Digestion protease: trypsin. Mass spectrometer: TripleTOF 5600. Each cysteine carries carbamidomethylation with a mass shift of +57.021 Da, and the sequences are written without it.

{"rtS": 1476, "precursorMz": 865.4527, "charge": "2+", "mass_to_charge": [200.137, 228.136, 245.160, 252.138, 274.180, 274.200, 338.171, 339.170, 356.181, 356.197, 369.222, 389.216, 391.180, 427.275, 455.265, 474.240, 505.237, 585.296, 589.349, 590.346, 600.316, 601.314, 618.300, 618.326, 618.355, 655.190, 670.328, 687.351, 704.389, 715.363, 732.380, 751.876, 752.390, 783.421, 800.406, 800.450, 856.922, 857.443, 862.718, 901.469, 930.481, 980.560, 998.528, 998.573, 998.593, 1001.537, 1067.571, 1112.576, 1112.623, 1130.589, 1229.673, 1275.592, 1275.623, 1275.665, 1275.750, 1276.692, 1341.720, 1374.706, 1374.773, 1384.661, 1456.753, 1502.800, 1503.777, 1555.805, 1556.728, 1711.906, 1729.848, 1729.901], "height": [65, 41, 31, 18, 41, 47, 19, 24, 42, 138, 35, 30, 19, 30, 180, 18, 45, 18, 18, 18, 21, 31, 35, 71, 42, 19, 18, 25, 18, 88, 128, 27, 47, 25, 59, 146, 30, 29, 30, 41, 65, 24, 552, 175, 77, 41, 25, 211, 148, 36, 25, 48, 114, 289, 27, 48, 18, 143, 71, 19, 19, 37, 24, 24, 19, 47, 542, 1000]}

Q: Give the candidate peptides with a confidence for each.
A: {"NIQVYNPTPNSLDVR": "99%"}

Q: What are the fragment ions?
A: parent 1729.90; y9 998.53; y10 1112.58; b4 455.27; y12 1374.71; b3 356.20; b6 732.38; y11 1275.62; b5 618.33; a2 200.14; b8 930.48; b2 228.14; y8 901.47; y3 389.22; parent-NH3(2+) 856.92; y13(2+) 751.88; b14 1555.81; b3-NH3 339.17; b5-H2O 600.32; internal VYNP 474.24

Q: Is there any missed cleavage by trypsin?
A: Missed cleavages: none.

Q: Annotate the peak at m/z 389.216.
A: Peak at m/z 389.216, assigned y3: the last 3 residues (DVR), charge 1+.

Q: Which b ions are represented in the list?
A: b2, b3, b4, b5, b6, b8 and b14.

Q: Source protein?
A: Collagen alpha-1(XII) chain (Col12a1, Q60847), residues 1941 to 1955.